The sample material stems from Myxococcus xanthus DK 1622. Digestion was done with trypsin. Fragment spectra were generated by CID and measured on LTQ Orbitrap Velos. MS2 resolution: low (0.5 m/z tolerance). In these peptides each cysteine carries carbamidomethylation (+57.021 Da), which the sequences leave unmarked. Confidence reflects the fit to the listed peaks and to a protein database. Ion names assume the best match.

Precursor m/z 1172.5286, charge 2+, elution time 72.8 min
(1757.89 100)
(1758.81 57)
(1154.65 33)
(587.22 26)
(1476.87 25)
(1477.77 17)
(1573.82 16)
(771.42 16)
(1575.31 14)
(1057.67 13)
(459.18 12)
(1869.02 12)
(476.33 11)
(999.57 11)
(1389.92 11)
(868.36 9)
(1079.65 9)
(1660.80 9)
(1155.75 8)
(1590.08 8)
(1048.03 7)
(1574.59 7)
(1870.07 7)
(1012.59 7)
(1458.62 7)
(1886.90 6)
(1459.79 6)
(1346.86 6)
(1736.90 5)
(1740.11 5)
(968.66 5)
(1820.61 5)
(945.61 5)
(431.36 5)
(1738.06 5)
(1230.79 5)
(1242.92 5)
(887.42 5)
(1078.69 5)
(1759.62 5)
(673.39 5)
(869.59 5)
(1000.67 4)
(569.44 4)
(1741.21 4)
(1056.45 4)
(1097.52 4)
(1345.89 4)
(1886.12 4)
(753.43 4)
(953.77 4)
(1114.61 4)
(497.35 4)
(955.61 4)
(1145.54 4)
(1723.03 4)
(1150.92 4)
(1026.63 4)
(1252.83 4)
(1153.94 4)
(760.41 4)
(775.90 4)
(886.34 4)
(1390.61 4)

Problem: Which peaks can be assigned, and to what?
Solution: [(771.42, "y7"), (886.34, "y8 +D"), (999.57, "y9 +L"), (1114.61, "y10 +D"), (1389.92, "y12 +FQ"), (1476.87, "y13 +S"), (1660.80, "y15 +AL"), (1757.89, "y16 +P"), (1886.12, "y17 +Q"), (459.18, "b4"), (587.22, "b5 +Q"), (955.61, "b9"), (1230.79, "b11 +FQ"), (1573.82, "b14 +DLD"), (1736.90, "b15 +Y"), (753.43, "y7-H2O"), (1097.52, "y10-NH3"), (1869.02, "y17-NH3"), (569.44, "b5-H2O"), (431.36, "a4"), (868.36, "b8 or y8-H2O"), (1000.67, "y9 iso1"), (1477.77, "y13 iso1"), (1738.06, "b15 iso1"), (1758.81, "y16 iso1"), (1870.07, "y17-NH3 iso1")]

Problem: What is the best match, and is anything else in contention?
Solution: SYAHQPALSFQDLDYTSEGSK
Confidence: 90%

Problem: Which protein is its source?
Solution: Hydrolase, alpha/beta fold family (MXAN_0220, Q1DFS1), residues 24 to 44.

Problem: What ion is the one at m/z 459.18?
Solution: The peak at m/z 459.18 is assigned to b4, which represents the first 4 residues (SYAH), charge 1+.

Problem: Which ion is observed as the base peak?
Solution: The peak at m/z 1757.89 comes from y16, that is, the last 16 residues (PALSFQDLDYTSEGSK), charge 1+.